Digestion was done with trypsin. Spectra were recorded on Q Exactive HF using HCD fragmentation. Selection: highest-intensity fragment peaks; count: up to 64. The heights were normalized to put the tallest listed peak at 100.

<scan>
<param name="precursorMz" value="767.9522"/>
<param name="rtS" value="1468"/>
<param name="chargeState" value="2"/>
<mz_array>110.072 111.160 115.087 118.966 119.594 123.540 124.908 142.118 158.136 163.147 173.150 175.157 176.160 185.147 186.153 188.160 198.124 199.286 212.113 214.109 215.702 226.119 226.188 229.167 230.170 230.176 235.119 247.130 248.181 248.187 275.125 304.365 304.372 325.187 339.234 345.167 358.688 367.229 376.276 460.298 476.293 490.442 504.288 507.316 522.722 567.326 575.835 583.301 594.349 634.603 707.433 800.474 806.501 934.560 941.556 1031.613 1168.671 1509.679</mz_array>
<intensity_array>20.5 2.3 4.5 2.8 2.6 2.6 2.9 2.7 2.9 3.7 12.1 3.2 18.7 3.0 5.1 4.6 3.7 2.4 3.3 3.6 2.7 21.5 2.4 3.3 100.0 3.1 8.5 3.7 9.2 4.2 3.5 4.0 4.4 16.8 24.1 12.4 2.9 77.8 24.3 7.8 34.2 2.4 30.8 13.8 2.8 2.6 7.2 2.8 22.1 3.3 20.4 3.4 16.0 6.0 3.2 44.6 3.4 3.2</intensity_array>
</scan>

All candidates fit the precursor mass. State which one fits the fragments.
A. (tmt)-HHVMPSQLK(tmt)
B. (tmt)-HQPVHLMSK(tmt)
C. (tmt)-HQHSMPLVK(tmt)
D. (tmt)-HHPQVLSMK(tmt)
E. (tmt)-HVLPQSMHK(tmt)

The answer is (tmt)-HHPQVLSMK(tmt), option D. The counts of b and y ions that match are 5 for A, 6 for B, 3 for C, 11 for D and 3 for E.

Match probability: 99%
Assigned peaks: 376.276 y1; 507.316 y2; 594.349 y3; 707.433 y4; 806.501 y5; 934.560 y6; 1031.613 y7; 1168.671 y8; 367.229 b1; 504.288 b2; 941.556 b6; 575.835 y8-18(2+); 339.234 a1; 476.293 a2; 198.124 PQ-28 internal; 226.119 PQ internal; 235.119 HP internal; 325.187 PQV internal; 110.072 Imm-H; 230.170 tag ion